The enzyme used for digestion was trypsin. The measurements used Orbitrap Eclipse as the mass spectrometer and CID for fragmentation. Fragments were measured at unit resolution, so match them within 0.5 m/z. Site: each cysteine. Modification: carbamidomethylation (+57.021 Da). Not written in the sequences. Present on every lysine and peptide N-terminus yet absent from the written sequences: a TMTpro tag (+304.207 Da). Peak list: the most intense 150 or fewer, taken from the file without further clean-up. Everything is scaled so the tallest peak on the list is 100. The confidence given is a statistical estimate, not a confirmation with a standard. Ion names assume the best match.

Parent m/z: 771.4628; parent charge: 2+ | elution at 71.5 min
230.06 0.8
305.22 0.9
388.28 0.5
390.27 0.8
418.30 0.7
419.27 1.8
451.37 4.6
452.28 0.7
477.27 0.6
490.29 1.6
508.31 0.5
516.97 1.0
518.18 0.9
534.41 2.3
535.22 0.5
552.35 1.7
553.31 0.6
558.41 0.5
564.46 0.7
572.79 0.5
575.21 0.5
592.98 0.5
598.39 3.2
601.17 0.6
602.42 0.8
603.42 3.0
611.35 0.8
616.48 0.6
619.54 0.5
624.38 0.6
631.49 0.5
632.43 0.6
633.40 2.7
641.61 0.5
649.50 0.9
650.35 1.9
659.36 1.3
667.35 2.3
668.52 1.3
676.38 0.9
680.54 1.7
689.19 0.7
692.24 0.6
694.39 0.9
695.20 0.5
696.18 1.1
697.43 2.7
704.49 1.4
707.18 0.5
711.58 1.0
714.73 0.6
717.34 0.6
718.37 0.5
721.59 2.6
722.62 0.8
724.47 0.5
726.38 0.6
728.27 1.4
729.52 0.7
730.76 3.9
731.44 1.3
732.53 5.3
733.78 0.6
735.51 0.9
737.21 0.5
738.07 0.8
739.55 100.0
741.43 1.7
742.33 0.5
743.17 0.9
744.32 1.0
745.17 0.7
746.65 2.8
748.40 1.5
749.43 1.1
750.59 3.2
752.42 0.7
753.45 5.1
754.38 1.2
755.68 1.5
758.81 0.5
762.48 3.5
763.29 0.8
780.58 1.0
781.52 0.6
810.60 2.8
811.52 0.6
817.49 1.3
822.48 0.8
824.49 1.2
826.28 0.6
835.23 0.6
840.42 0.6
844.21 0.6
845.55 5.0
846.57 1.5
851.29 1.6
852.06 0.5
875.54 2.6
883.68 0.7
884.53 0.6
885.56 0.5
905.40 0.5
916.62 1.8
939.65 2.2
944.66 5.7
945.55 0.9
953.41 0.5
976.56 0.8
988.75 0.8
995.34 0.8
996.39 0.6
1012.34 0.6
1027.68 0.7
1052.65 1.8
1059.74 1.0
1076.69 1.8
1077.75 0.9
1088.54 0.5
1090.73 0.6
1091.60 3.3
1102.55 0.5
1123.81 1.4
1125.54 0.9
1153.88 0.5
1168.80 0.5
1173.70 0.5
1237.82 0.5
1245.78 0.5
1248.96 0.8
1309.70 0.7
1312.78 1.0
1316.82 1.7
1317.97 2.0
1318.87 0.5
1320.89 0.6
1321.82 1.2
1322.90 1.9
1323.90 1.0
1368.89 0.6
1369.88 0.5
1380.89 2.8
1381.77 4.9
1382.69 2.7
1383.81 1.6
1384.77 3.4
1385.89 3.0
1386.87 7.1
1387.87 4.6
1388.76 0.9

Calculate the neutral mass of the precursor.
The m/z less the proton mass (1.00728), all multiplied by 2, is 1540.911 Da.

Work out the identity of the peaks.
mz,ion
451.37,y1
598.39,y2
697.43,y3
810.60,y4
939.65,y5
603.42,b3
732.53,b4
845.55,b5
944.66,b6
1091.60,b7
762.48,precursor-H2O++
452.28,y1 isotope
811.52,y4 isotope
846.57,b5 isotope
945.55,b6 isotope

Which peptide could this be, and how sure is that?
NALEIVM[Oxidation]K
Confidence: near certain, 99%

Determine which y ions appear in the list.
y1, y2, y3, y4 and y5.

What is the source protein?
Protein strawberry notch homolog 1 (SBNO1, A3KN83), residues 1044 to 1051.